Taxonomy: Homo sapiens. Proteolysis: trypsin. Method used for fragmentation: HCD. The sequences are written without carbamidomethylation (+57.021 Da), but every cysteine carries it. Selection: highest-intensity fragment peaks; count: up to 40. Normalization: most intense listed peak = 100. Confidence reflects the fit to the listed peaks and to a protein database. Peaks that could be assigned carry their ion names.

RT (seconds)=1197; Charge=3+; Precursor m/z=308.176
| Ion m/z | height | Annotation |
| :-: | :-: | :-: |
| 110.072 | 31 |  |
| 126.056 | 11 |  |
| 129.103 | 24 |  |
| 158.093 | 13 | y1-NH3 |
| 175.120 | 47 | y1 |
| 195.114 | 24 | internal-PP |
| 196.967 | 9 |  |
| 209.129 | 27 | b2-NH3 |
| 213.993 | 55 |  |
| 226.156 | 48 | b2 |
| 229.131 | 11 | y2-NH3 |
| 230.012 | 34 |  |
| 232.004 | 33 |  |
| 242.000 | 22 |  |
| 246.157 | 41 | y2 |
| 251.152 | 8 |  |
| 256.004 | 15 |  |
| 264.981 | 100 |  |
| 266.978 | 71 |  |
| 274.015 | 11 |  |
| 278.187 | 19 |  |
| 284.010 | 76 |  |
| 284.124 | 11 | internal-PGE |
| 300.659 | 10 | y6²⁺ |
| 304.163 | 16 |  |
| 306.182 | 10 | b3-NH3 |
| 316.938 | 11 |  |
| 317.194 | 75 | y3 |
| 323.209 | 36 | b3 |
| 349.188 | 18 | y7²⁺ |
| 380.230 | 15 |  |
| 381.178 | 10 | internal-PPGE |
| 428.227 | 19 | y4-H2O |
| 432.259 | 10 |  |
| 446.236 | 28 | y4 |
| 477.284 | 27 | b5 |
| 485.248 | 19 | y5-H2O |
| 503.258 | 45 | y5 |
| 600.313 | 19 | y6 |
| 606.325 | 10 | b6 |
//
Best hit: KPPPGEAAR
Reliability: very strong, 99%
Close rivals: none found
Molecular formula: C40H67N13O12; Calculated mass: 921.5032 Da; Intensity explained: 49%; Order not fixed by the main ion series: K1-P2